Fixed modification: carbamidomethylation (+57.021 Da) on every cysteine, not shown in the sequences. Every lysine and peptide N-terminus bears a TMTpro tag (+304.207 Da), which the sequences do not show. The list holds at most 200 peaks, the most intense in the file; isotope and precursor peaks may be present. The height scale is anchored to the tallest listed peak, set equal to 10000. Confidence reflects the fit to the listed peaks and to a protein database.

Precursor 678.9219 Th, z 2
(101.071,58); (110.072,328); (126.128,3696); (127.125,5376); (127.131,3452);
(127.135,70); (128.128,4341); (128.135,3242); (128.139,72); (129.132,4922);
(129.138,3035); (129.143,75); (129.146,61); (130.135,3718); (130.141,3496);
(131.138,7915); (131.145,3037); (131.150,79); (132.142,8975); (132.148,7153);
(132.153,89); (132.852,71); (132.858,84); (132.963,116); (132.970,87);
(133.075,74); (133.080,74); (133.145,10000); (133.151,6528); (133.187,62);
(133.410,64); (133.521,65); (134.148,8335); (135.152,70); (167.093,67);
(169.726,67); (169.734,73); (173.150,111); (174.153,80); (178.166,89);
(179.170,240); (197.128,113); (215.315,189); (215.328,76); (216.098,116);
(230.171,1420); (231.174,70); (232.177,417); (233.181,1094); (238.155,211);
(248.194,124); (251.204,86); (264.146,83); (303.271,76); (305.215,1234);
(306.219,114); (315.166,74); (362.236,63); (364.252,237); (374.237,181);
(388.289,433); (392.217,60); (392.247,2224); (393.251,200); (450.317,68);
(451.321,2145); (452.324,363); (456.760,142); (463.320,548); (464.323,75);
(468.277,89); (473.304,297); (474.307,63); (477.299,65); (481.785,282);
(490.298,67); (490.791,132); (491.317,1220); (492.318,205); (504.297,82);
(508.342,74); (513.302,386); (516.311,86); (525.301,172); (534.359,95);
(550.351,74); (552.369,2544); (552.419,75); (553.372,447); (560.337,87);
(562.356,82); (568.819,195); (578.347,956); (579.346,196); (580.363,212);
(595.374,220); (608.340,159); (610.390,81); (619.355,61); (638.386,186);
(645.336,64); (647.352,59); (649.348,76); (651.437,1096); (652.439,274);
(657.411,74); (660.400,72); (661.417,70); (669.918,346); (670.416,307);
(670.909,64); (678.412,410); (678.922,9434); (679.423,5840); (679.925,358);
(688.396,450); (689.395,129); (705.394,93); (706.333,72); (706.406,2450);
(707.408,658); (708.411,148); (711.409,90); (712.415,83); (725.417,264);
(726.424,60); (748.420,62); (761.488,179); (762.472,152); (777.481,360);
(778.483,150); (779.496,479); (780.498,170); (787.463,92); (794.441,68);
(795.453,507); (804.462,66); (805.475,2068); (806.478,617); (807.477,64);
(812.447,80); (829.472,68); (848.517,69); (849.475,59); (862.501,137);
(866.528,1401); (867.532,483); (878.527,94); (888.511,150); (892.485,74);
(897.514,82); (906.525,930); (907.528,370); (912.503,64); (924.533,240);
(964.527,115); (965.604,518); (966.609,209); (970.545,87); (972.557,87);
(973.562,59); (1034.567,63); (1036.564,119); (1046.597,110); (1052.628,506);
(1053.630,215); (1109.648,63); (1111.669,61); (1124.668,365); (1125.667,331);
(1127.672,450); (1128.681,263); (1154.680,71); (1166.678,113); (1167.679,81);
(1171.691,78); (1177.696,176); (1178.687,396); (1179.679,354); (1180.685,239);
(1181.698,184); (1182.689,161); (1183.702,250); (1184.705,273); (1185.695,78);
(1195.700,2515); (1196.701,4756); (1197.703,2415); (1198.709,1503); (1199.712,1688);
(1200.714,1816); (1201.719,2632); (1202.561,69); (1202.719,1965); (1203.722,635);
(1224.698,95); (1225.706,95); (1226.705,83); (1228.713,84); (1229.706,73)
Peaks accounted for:
ion	m/z
y1	451.32
y2	552.37
y3	651.44
y4	779.50
y5	866.53
y6	965.60
b1	392.25
b2	491.32
b3	578.35
b4	706.41
b5	805.48
b6	906.53
y2-H2O	534.36
y4-H2O	761.49
y4-NH3	762.47
y5-H2O	848.52
b2-H2O	473.30
b3-H2O	560.34
b4-H2O	688.40
b5-H2O	787.46
b6-H2O	888.51
a1	364.25
a2	463.32
a3	550.35
a4	678.41
a5	777.48
a6	878.53
parent-H2O++	669.92
parent++	678.92
int(SQ)	216.10
int(VSQ)	315.17
imm(Q)	101.07
cleaved tag	305.22
tag reporter	126.13
tag reporter	127.13
tag reporter	127.13
tag reporter	127.14
tag reporter	128.13
tag reporter	128.14
tag reporter	128.14
tag reporter	129.13
tag reporter	129.14
tag reporter	129.14
tag reporter	130.14
tag reporter	130.14
tag reporter	131.14
tag reporter	131.15
tag reporter	131.15
tag reporter	132.14
tag reporter	132.15
tag reporter	132.15
tag reporter	133.15
tag reporter	133.15
tag reporter	134.15
tag reporter	135.15
cleaved tag isotope	306.22
b1 isotope	393.25
y1 isotope	452.32
a2 isotope	464.32
b2-H2O isotope	474.31
b2 isotope	492.32
y2 isotope	553.37
b3 isotope	579.35
y3 isotope	652.44
parent-H2O++ isotope	670.42
parent++ isotope	679.42
parent++ 2nd isotope	679.93
b4-H2O isotope	689.40
b4 isotope	707.41
b4 2nd isotope	708.41
a5 isotope	778.48
y4 isotope	780.50
b5 isotope	806.48
b5 2nd isotope	807.48
y5 isotope	867.53
b6 isotope	907.53
y6 isotope	966.61
Assignment: SVSQVTK, 0.99
Formula: C47[13C]14H107N11[15N]4O18
Matched intensity: 78%
Bond coverage: 6 of 6
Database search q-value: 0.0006
Source protein: Targeting protein for Xklp2 (TPX2, Q9ULW0)
Taxon: Homo sapiens

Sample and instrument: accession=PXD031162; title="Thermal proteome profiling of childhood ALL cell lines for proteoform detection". The sample was prepared from Homo sapiens. Thermal proteome profiling of 20 childhood B cell precursor acute lymphoblastic leukemia cell lines was used to detect functional proteoform groups from peptide melting curves and to link proteoform thermal stability to drug sensitivity. Each TMTpro 16-plex set combines eight heating temperatures (41–63 °C) of two cell lines and was deeply fractionated by HiRIEF before LC-MS/MS. Sample details: material: cells; health: childhood B cell precursor acute lymphoblastic leukemia; extract: soluble protein after heat treatment; fraction: 57. Protein cleavage by trypsin. Run on Q Exactive HF, fragmented with HCD.